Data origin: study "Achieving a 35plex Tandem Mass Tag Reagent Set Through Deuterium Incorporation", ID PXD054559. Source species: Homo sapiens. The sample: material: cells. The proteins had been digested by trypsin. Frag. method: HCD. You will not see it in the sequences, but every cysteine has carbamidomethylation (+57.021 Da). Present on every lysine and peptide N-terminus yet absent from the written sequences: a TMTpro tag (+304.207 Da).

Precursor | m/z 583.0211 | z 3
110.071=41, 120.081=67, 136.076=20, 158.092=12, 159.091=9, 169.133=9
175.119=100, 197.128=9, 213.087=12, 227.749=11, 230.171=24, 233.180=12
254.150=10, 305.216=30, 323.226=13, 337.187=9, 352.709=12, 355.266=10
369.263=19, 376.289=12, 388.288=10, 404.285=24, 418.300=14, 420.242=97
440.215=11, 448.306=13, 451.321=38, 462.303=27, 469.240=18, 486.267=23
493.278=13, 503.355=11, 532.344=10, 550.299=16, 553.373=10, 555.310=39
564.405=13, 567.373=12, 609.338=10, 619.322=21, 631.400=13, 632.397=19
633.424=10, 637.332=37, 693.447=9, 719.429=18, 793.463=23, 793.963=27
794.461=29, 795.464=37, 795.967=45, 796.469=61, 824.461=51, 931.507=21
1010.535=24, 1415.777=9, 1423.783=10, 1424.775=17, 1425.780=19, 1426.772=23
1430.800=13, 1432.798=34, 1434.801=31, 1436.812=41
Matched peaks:
  175.119 y1
  486.267 y4
  824.461 y7
  1010.535 y8
  369.263 b1^2
  462.303 b2^2
  567.373 b4^2
  631.400 b5^2
  158.092 y1-NH3
  469.240 y4-NH3
  440.215 int QPVD
  159.091 immonium W
  305.216 whole tag
Top candidate: KWPLQPVDR 98%
Formula: C69[13C]14H133N17[15N]4O19
Monoisotopic mass: 1746.0438 Da
Precursor error: -1.3 ppm
Matched intensity: 24%
Residues the ladder does not order: P3-L4, P6-D8